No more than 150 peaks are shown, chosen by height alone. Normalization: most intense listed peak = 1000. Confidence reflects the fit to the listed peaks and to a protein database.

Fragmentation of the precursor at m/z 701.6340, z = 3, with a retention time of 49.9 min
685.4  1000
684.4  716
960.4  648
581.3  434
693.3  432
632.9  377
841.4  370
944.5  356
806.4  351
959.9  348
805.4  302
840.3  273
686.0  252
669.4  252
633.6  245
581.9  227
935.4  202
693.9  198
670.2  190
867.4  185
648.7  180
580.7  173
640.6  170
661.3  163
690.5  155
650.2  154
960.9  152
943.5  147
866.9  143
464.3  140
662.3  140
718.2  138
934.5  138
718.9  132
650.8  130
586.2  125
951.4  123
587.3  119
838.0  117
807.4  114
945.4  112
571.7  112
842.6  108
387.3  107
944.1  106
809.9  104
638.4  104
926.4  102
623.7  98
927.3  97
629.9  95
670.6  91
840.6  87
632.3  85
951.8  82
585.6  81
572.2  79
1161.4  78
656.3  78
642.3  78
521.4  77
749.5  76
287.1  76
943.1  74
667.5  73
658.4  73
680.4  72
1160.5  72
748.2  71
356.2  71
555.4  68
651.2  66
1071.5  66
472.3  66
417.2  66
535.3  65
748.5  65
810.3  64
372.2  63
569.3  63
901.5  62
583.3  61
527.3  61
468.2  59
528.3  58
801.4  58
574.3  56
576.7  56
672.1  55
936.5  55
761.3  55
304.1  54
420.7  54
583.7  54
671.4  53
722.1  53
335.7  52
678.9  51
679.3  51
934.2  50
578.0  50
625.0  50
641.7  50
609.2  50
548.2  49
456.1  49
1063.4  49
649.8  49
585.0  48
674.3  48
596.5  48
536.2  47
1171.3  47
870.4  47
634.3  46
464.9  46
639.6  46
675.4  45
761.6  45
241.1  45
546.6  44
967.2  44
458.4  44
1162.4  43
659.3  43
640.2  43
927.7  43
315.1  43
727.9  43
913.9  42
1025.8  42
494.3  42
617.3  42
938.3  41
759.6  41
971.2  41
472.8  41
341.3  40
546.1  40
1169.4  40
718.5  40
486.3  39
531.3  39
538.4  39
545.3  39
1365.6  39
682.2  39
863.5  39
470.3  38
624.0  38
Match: GQWNGREDPEEGSDEIER (firm, 99%)
Modifications: none; Formula: C85H127N27O36; Calculated mass: 2101.8937 Da; Error: -6.4 ppm; Matched intensity: 16%; Protein match: NADH-cytochrome b5 reductase (AB1Y20_023519, A0AB34JGY7); Residues: 111-128; Taxon: Prymnesium parvum; Measured neutral mass: 2101.880 Da; Order not fixed by the main ion series: G1-Q2, G5-E7, D14-E15, E17-R18
Peak assignments:
304.1: y2
417.2: y3
661.3: y5
748.5: y6
805.4: y7
934.5: y8
1063.4: y9
1160.5: y10
580.7: y10 2+
638.4: y11 2+
866.9: y15 2+
959.9: y16 2+
372.2: b3
486.3: b4
943.5: b8
1169.4: b10
585.6: b10 2+
650.2: b11 2+
693.9: y12-H2O 2+
926.4: b8-NH3
669.4: b12-H2O 2+

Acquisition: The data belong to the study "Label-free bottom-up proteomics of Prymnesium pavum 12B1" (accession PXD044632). Sample from Prymnesium parvum. Sample details: strain: 12B1; material: lyophilized cell pellet; extract: tryptic peptides (urea/SDS lysate). The digest was prepared with trypsin. Run on Orbitrap Fusion, fragmented with CID. The fragment scans are low resolution (about ±0.5 m/z).